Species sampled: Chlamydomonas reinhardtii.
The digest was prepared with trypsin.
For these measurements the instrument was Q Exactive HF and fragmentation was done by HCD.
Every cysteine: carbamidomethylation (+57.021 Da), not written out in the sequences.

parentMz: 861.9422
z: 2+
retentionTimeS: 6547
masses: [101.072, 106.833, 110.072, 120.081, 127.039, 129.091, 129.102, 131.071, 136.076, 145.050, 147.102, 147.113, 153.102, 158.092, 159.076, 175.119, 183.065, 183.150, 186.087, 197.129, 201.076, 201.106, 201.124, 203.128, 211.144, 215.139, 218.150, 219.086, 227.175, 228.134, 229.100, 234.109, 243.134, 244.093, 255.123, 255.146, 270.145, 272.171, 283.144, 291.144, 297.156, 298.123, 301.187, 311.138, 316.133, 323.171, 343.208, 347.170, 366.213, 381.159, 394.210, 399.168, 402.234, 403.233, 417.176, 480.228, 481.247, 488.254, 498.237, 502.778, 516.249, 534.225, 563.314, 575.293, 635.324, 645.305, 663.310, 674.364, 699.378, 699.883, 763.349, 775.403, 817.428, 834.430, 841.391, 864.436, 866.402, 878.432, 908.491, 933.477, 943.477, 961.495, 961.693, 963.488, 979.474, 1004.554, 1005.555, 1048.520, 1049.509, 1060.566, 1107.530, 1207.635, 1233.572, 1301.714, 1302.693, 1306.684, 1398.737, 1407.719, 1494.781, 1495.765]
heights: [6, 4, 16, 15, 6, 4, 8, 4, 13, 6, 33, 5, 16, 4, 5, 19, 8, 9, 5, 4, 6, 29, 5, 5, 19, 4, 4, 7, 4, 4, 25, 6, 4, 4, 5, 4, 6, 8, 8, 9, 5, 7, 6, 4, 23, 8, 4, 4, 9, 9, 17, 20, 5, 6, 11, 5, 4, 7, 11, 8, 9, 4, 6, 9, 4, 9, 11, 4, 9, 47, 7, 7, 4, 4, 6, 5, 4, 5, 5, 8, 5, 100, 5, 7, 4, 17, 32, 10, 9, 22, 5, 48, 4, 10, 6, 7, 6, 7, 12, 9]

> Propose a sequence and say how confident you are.
PMSTVFVPTAETSSLR, probability 99%

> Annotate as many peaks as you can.
- 175.12: y1
- 563.31: y5
- 864.44: y8
- 961.50: y9
- 481.25: y9++
- 1060.57: y10
- 1207.64: y11
- 1494.78: y14
- 229.10: b2
- 316.13: b3
- 417.18: b4
- 516.25: b5
- 663.31: b6
- 158.09: y1-NH3
- 943.48: y9-H2O
- 298.12: b3-H2O
- 399.17: b4-H2O
- 498.24: b5-H2O
- 645.31: b6-H2O
- 201.11: a2
- 488.25: a5
- 635.32: a6
- 270.15: int PTA
- 120.08: Imm-F

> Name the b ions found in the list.
b2, b3, b4, b5 and b6.

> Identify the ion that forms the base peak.
The annotation at m/z 961.495 is y9, which stands for the last 9 residues (PTAETSSLR), charge 1+.

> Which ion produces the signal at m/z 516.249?
Peak at m/z 516.249, assigned b5: the first 5 residues (PMSTV), charge 1+.